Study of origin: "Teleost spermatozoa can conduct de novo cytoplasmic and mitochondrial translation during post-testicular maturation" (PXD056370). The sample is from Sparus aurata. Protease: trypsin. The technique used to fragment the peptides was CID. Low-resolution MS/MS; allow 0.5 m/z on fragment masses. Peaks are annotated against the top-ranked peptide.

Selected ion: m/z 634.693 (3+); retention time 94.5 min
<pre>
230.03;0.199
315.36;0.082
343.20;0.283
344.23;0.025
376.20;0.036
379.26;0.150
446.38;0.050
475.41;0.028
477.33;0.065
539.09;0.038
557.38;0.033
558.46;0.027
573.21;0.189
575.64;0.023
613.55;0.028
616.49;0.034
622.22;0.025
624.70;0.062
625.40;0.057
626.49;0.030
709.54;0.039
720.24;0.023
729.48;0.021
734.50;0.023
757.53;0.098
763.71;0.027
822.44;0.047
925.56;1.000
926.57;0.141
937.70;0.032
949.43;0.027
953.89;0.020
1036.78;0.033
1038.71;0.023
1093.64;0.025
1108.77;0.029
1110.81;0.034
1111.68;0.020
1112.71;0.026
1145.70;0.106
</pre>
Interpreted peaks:
* 315.36 = a1
* 343.20 = b1
* 376.20 = y1
* 379.26 = y5++
* 477.33 = y7++
* 573.21 = b8++
* 757.53 = y5
* 949.43 = b6
* 1145.70 = b8
Peptide call: [TMT6plex]-LEYEGQPVPANVK[TMT6plex]
Match confidence: probable
Other contenders: none found
Modified residues: a TMT 6/10/11-plex tag on the N-terminus and a TMT 6/10/11-plex tag on K13
Cleavages seen: 4 of 12
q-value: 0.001
Protein: Cilia and flagella associated protein 161 (cfap161, A0A671VT90)
Protein positions: 198-210
Species: Sparus aurata
Neutral mass: 1901.057 Da
Order not shown by the fragments: E2-Q6, P7-V8, P9-V12